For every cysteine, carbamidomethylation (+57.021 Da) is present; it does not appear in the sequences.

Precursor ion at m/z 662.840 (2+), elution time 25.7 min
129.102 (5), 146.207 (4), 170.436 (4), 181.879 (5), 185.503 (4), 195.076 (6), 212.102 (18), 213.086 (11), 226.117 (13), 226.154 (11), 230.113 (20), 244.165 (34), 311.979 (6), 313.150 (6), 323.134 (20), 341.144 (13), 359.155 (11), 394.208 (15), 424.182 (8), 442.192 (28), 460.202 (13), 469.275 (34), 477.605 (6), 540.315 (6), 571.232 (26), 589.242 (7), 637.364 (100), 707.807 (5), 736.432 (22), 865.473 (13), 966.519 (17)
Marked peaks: y2 = 244.165, y4 = 469.275, y5 = 540.315, y6 = 637.364, y7 = 736.432, y8 = 865.473, y9 = 966.519, b3 = 359.155, b4 = 460.202, b5 = 589.242, y1-H2O = 129.102, y2-H2O = 226.154, b2-H2O = 213.086, b3-H2O = 341.144, b4-H2O = 442.192, b5-H2O = 571.232, internal TQ-H2O = 212.102, internal PQ = 226.117, internal TQ = 230.113, internal PAPQ = 394.208
Sequence: [Acetyl]-STQTEVPAPQPK, secure
PTMs: acetylation on the N-terminus; Elemental formula: C57H93N15O21; Explained intensity: 85%; Cleavages seen: 7 of 11; Measured neutral mass: 1323.665 Da

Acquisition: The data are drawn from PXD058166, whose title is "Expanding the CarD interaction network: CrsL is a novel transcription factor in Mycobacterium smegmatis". Sample organism: Mycolicibacterium smegmatis. Recorded for this sample: material: cells; genotype: wild type (untagged); time: stationary phase (24 h); medium: Middlebrook 7H9 with 0.2% glycerol and 0.05% Tween 80; extract: anti-FLAG immunoprecipitation eluate. Peptides were produced with trypsin as the protease. Fragmentation by HCD; spectra measured on Orbitrap Fusion Lumos.